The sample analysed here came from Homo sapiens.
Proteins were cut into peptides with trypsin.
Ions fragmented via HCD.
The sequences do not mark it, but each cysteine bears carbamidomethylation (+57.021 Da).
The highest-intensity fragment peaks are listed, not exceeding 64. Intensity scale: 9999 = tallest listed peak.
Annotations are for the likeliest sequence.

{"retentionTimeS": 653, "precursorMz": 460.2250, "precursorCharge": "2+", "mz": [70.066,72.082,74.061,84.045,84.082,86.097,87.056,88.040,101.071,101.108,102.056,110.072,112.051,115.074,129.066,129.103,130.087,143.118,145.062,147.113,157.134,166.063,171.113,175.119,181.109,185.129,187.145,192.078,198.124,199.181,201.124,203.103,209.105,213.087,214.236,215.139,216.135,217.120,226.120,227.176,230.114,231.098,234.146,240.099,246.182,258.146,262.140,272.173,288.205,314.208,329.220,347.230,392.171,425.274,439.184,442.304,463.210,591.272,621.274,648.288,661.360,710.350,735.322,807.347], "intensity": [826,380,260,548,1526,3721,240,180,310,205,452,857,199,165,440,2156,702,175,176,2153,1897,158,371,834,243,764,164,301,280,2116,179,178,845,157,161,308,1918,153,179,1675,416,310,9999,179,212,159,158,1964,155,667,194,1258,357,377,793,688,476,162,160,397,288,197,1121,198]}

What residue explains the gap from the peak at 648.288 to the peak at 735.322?
The observed gap, 87.034, agrees with the residue mass of serine (S), 87.032.

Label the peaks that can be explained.
* 175.119 = y1 +R
* 392.171 = y3 +GC
* 463.210 = y4 +A
* 591.272 = y5 +Q
* 648.288 = y6 +G
* 735.322 = y7 +S
* 185.129 = b2 +AL
* 157.134 = a2
* 84.045 = Imm-Q-NH3
* 86.097 = Imm-L/I
* 101.071 = Imm-Q

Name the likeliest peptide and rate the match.
ALSGQAGCR
Estimated confidence: 99%

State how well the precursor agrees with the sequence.
The computed m/z is 460.2244; the error is therefore +1.4 ppm.

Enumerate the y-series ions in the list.
y1, y3, y4, y5, y6 and y7.